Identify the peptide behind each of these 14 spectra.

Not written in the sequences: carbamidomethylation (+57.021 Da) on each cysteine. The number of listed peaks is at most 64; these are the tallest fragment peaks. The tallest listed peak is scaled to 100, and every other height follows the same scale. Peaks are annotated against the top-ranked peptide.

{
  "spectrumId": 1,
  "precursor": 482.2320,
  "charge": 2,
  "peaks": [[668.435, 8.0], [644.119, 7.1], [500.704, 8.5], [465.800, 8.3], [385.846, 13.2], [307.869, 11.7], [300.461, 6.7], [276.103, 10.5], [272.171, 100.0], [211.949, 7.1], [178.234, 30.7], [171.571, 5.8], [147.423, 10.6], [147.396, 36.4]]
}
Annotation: 272.17 y2 | 276.10 b2
Best match: M(+15.99)QLTSDPR
Probability: 0.90

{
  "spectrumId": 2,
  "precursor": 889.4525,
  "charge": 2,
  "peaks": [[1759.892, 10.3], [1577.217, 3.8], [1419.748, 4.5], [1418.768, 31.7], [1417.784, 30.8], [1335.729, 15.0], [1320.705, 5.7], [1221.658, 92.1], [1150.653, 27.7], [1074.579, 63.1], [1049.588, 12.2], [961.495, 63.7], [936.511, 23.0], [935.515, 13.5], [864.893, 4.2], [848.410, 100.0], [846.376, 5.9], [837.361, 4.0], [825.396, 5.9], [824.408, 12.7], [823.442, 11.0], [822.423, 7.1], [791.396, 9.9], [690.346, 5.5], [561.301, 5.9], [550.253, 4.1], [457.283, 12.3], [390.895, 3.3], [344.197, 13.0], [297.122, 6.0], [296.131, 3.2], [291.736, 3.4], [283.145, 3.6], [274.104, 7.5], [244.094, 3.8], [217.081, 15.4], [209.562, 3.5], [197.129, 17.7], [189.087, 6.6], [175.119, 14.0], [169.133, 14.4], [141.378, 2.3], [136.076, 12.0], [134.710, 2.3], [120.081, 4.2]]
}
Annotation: 175.12 y1 | 561.30 y5 | 690.35 y6 | 791.40 y7 | 848.41 y8 | 961.50 y9 | 1074.58 y10 | 1221.66 y11 | 1320.71 y12 | 1417.78 y13 | 217.08 b2 | 274.10 b3 | 189.09 a2 | 169.13 internal PV-CO | 197.13 internal PV | 344.20 internal PVF | 457.28 internal PVFL | 120.08 imm(F)
Best match: SEGSPVFLIGTELASDR
Probability: 0.99

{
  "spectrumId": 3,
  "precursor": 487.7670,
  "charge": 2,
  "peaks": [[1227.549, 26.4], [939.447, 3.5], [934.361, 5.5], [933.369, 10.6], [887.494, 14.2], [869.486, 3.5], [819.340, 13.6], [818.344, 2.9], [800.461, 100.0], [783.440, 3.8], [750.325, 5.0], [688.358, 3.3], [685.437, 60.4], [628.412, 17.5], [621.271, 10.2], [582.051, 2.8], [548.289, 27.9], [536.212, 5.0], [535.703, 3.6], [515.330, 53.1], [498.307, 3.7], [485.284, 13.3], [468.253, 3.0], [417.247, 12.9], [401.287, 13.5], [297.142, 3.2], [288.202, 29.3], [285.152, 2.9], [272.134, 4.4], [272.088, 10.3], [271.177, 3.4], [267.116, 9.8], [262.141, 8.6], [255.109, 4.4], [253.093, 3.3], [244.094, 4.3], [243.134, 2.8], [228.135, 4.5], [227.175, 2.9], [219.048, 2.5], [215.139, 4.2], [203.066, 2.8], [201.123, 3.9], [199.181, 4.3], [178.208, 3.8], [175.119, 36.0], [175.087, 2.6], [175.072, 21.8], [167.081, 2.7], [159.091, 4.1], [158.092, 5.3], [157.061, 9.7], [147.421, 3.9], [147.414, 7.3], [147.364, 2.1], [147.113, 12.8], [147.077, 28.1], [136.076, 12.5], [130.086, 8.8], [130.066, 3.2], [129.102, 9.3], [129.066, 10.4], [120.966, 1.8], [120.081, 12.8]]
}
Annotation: 175.12 y1 | 288.20 y2 | 401.29 y3 | 515.33 y4 | 628.41 y5 | 685.44 y6 | 800.46 y7 | 887.49 y8 | 175.07 b2 | 158.09 y1-NH3 | 271.18 y2-NH3 | 498.31 y4-NH3 | 783.44 y7-NH3 | 869.49 y8-H2O | 157.06 b2-H2O | 272.09 b3-H2O | 147.08 a2 | 199.18 internal LL-CO | 203.07 internal SD | 227.18 internal LL | 228.14 internal LN
Best match: SSDGLNLLR
Probability: 0.99

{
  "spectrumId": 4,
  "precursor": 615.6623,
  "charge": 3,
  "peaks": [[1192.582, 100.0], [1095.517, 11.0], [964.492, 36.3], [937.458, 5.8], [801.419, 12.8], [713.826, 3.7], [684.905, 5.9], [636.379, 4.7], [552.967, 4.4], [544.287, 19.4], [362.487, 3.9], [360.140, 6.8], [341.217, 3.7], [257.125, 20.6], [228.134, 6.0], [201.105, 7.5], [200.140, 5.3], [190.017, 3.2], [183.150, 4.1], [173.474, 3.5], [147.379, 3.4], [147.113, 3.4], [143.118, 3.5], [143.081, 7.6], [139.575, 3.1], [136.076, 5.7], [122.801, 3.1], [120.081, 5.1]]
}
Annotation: 147.11 y1 | 544.29 y4 | 801.42 y7 | 964.49 y8 | 1192.58 y10 | 143.08 b2 | 257.13 b3 | 200.14 internal NL-CO | 228.13 internal NL | 341.22 internal NLL | 136.08 imm(Y)
Best match: AANLLAVPMYGSLPHYK
Probability: 0.99

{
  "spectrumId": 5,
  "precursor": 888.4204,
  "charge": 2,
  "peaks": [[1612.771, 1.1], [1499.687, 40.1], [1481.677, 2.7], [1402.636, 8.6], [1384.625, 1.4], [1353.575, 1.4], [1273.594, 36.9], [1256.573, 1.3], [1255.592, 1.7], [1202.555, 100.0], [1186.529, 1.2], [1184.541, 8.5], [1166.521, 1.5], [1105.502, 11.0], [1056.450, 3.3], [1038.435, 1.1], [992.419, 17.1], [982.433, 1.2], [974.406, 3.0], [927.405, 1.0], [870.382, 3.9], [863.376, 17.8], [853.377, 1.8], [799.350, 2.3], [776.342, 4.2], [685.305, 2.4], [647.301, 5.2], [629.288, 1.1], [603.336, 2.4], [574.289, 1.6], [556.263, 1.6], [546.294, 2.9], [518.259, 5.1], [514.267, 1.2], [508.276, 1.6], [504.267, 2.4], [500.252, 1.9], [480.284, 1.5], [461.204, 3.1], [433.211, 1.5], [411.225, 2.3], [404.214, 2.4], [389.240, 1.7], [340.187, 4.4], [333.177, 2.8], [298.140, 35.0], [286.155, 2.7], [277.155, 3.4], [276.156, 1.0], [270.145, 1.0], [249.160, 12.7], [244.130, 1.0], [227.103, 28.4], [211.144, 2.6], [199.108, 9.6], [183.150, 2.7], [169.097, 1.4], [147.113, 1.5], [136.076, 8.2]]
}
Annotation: 147.11 y1 | 276.16 y2 | 333.18 y3 | 404.21 y4 | 518.26 y5 | 647.30 y6 | 776.34 y7 | 863.38 y8 | 992.42 y9 | 1105.50 y10 | 1202.56 y11 | 1273.59 y12 | 1402.64 y13 | 1499.69 y14 | 1612.77 y15 | 277.16 b2 | 574.29 b5 | 500.25 y5-H2O | 629.29 y6-H2O | 974.41 y9-H2O | 1184.54 y11-H2O | 1255.59 y12-H2O | 1256.57 y12-NH3 | 1384.63 y13-H2O | 1481.68 y14-H2O | 249.16 a2 | 546.29 a5 | 169.10 internal AP | 183.15 internal LP-CO | 199.11 internal PE-CO | 211.14 internal LP | 227.10 internal PE | 298.14 internal PEA | 340.19 internal LPE | 411.23 internal LPEA | 508.28 internal PEAPL | 556.26 internal PLESE | 685.31 internal PLESEE | 136.08 imm(Y)
Best match: YLPEAPLESEENAGEK
Probability: 0.99

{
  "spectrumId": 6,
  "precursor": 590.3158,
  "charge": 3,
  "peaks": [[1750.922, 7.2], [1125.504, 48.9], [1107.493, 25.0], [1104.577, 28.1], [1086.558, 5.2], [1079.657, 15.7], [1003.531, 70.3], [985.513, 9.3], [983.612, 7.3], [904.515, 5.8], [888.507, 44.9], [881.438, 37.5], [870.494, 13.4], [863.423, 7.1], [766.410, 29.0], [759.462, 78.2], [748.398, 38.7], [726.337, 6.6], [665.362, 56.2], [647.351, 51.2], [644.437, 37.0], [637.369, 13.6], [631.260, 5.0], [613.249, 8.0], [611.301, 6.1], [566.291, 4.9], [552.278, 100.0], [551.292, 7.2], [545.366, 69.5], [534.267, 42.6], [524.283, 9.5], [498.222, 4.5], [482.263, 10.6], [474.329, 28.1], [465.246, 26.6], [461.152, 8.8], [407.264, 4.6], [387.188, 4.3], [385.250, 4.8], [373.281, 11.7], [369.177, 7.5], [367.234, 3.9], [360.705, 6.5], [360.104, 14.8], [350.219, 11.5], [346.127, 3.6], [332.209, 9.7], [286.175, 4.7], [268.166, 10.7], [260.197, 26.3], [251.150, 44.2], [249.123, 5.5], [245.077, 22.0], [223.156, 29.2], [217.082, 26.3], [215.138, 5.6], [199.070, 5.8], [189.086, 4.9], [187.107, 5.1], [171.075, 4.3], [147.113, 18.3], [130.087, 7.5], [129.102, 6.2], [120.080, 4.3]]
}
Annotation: 147.11 y1 | 260.20 y2 | 373.28 y3 | 474.33 y4 | 545.37 y5 | 644.44 y6 | 759.46 y7 | 888.51 y8 | 1003.53 y9 | 1104.58 y10 | 251.15 b2 | 350.22 b3 | 465.25 b4 | 552.28 b5 | 665.36 b6 | 766.41 b7 | 881.44 b8 | 1125.50 b10 | 129.10 y1-H2O | 130.09 y1-NH3 | 870.49 y8-H2O | 985.51 y9-H2O | 332.21 b3-H2O | 534.27 b5-H2O | 647.35 b6-H2O | 748.40 b7-H2O | 863.42 b8-H2O | 1107.49 b10-H2O | 223.16 a2 | 524.28 a5 | 637.37 a6 | 189.09 internal TD-CO | 199.07 internal TD-H2O | 215.14 internal LT | 217.08 internal TD | 245.08 internal DE | 268.17 internal ATI-H2O | 286.18 internal ATI | 346.13 internal TDE | 360.10 internal DED | 387.19 internal DVAT | 461.15 internal TDED
Best match: HIVDSLTDEDVATIIK
Probability: 0.99

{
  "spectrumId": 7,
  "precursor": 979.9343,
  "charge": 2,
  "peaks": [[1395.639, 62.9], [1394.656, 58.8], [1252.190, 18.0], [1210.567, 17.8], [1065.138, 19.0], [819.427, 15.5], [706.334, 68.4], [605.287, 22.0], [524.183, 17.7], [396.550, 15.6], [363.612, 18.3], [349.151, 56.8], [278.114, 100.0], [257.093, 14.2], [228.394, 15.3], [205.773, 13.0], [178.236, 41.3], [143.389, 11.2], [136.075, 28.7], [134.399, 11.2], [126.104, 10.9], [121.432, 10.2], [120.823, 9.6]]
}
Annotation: 605.29 y5 | 706.33 y6 | 819.43 y7 | 1210.57 y10 | 1394.66 y12 | 278.11 b2 | 349.15 b3 | 136.08 imm(Y)
Best match: YNAESPSDFELTNENTK
Probability: 0.90

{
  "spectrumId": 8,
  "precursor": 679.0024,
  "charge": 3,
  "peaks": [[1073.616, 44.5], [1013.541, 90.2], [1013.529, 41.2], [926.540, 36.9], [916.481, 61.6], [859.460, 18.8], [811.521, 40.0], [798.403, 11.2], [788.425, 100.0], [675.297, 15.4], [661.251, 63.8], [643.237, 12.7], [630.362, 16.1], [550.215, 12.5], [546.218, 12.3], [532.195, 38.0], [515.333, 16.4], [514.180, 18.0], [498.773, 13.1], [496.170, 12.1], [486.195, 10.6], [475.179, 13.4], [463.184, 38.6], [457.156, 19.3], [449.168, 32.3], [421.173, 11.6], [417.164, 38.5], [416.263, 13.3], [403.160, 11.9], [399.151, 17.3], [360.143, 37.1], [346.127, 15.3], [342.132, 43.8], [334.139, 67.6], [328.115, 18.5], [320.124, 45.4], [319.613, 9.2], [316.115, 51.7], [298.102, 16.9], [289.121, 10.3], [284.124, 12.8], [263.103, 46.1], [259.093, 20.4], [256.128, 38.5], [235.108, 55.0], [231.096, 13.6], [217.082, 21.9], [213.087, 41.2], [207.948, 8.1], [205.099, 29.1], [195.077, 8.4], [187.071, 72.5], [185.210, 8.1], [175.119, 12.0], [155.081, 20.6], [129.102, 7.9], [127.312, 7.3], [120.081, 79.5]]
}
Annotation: 175.12 y1 | 416.26 y4 | 515.33 y5 | 630.36 y6 | 788.43 y8 | 859.46 y9 | 916.48 y10 | 1013.54 y11 | 675.30 b7-H2O | 284.12 internal EPG | 120.08 imm(F)
Best match: GSLGCFALSEPGAGTDVAGIR
Probability: 0.90

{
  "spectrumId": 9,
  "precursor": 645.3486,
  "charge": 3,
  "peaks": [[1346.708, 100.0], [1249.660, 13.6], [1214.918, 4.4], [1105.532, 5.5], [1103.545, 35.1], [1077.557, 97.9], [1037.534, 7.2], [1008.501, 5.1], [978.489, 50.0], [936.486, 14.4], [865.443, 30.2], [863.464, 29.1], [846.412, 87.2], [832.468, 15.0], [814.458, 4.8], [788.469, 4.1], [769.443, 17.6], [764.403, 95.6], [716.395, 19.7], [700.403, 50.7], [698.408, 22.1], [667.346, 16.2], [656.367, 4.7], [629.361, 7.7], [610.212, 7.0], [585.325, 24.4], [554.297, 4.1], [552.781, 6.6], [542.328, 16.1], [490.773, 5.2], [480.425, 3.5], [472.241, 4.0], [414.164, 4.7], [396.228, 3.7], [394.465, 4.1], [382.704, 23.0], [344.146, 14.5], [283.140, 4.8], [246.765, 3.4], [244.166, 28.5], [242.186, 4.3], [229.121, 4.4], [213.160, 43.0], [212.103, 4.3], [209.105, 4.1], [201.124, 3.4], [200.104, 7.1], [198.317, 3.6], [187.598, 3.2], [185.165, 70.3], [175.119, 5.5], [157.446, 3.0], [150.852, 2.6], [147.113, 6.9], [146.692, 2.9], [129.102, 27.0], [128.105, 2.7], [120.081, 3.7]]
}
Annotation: 147.11 y1 | 667.35 y5 | 764.40 y6 | 382.70 y6^2+ | 865.44 y7 | 936.49 y8 | 1037.53 y9 | 242.19 b2 | 472.24 b4 | 585.33 b5 | 698.41 b6 | 769.44 b7 | 129.10 y1-H2O | 700.40 y6-CH4SO | 490.77 b9-H2O^2+ | 344.15 internal DDL
Best match: LKDDLIAQTATPPM(+15.99)YLK
Probability: 0.99

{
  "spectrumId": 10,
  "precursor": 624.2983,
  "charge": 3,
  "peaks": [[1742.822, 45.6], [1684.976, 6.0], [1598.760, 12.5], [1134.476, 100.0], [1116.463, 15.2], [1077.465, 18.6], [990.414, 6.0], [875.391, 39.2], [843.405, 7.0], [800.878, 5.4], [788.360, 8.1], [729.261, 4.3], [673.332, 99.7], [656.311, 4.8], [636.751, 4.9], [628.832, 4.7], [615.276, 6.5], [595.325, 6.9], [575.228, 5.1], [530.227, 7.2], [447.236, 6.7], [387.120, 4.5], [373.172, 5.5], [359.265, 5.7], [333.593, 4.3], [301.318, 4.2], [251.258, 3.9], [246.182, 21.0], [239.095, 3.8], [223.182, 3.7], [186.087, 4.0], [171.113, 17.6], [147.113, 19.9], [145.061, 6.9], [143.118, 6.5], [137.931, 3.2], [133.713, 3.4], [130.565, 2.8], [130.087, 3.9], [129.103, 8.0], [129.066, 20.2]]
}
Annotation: 147.11 y1 | 246.18 y2 | 359.27 y3 | 1598.76 y15 | 843.41 y16^2+ | 1742.82 y17 | 129.07 b2 | 186.09 b3 | 129.10 y1-H2O | 130.09 y1-NH3
Best match: GAGSGETGHDADTDQLLVK
Probability: 0.90

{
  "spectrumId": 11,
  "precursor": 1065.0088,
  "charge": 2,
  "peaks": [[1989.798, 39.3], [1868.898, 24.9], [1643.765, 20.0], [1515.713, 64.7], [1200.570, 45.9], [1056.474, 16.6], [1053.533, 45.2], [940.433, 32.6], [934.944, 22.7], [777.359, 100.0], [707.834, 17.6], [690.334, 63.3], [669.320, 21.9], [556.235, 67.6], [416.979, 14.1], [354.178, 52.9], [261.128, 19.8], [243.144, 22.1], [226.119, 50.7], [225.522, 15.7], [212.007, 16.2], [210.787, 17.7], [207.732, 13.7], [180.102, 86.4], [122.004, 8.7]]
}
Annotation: 690.33 y6 | 777.36 y7 | 940.43 y8 | 1200.57 y10 | 1515.71 y13 | 1643.77 y14 | 1868.90 y16 | 934.94 y16^2+ | 261.13 b2 | 226.12 internal PQ | 354.18 internal PQQ | 556.24 internal PQQSD | 669.32 internal PQQSDI
Best match: LM(+15.99)PQQSDIFLYSPTEESK
Probability: 0.90

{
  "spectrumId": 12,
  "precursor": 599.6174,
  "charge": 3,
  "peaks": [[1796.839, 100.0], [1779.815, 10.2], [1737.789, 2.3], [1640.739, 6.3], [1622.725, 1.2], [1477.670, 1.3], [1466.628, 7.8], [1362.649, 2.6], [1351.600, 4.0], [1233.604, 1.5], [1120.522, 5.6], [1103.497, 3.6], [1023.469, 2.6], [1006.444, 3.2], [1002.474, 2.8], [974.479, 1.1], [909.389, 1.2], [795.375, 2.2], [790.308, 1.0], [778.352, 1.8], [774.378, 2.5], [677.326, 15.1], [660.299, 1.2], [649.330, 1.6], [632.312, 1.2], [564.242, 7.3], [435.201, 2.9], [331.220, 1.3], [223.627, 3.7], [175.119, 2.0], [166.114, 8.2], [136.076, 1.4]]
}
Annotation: 175.12 y1 | 331.22 y2 | 166.11 y2^2+ | 223.63 y3^2+ | 632.31 y5 | 795.38 y6 | 1023.47 y8 | 1120.52 y9 | 1233.60 y10 | 1362.65 y11 | 1477.67 y12 | 1640.74 y13 | 435.20 b3 | 564.24 b4 | 677.33 b5 | 774.38 b6 | 1002.47 b8 | 1351.60 b11 | 1466.63 b12 | 1622.73 b13 | 778.35 y6-NH3 | 909.39 y7-NH3 | 1006.44 y8-NH3 | 1103.50 y9-NH3 | 660.30 b5-NH3 | 649.33 a5 | 974.48 a8 | 1796.84 parent | 136.08 imm(Y)
Best match: RYDELPPMYADDRR
Probability: 0.99

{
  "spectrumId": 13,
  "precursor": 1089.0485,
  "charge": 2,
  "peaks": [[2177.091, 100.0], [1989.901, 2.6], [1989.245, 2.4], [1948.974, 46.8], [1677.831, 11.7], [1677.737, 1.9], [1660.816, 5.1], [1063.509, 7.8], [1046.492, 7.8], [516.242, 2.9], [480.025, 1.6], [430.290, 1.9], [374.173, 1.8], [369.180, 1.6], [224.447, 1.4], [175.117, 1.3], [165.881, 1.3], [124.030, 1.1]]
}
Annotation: 175.12 y1 | 430.29 y3 | 1063.51 y8 | 1677.83 y14 | 1948.97 y17 | 1046.49 y8-NH3 | 1660.82 y14-NH3 | 2177.09 parent | 374.17 internal PEF | 516.24 internal PEFAA
Best match: LDLSAPEFAAVPYEEDRVR
Probability: 0.90

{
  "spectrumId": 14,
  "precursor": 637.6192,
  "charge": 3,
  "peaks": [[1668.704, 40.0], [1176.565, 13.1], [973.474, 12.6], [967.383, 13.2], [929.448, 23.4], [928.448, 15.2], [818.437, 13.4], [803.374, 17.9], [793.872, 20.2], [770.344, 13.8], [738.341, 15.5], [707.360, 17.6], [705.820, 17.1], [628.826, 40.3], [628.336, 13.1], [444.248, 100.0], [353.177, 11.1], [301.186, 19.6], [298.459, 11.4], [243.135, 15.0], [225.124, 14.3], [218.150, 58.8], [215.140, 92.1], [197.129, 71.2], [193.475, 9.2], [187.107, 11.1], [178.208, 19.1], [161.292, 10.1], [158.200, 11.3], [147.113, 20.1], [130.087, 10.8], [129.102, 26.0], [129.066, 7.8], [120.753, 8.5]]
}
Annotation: 147.11 y1 | 218.15 y2 | 444.25 y4 | 705.82 y12^2+ | 770.34 y13^2+ | 1668.70 y14 | 243.14 b2 | 129.10 y1-H2O | 130.09 y1-NH3 | 738.34 y13-CH4SO^2+ | 225.12 b2-H2O | 215.14 a2
Best match: EIEEAM(+15.99)NTFDRDPEAK
Probability: 0.90

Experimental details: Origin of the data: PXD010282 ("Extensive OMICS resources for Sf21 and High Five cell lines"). Organisms in this study: Spodoptera frugiperda and Trichoplusia ni. The digest was prepared with trypsin. Where isotope peaks gave a fragment's charge, it was converted to its singly charged m/z.